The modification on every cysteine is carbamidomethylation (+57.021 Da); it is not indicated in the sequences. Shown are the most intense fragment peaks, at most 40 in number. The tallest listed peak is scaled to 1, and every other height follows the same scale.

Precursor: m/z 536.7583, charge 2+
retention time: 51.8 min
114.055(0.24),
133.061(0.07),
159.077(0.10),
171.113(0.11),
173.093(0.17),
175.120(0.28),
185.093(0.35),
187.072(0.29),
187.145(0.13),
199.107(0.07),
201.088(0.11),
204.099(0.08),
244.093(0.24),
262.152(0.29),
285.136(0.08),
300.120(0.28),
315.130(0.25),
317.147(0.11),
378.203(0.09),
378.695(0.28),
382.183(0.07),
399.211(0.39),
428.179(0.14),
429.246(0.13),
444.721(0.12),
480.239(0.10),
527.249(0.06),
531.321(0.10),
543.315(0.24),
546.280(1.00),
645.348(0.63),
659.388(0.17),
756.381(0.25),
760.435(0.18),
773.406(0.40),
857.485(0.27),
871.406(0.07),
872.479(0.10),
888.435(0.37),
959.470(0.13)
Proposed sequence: (ac)-AADQVFHSR 90%
Mods: acetylation on the N-terminus
Chemical formula: C46H69N15O15
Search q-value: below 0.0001
Source protein: Glycine N-methyltransferase (101738705, A0A8R2M244)
Position in protein: 2-10
Species: Bombyx mori
Neutral mass: 1071.502 Da
Fragment annotation:
- b1, 114.055
- int(AD-CO), 159.077
- y1, 175.120
- b2, 185.093
- int(AD), 187.072
- int(DQ), 244.093
- y2, 262.152
- int(FH), 285.136
- b3, 300.120
- int(ADQ), 315.130
- y6-H2O++, 378.203
- y6-NH3++, 378.695
- y3-NH3, 382.183
- y3, 399.211
- b4, 428.179
- y7++, 444.721
- y8++, 480.239
- b5, 527.249
- y4, 546.280
- y5, 645.348
- y6-NH3, 756.381
- y6, 773.406
- y7-NH3, 871.406
- y7, 888.435
- y8, 959.470

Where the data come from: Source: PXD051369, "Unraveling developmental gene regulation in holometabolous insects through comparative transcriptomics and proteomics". The sample was prepared from Bombyx mori. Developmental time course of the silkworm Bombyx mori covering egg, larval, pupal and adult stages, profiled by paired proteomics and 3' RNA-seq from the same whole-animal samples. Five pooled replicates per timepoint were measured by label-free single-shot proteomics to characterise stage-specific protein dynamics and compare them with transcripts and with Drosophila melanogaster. Sample details: material: whole animal; time: pupa, day 3 post-pupation; stage: pupa. Cleaved with trypsin. Instrument: Orbitrap Exploris 480, HCD.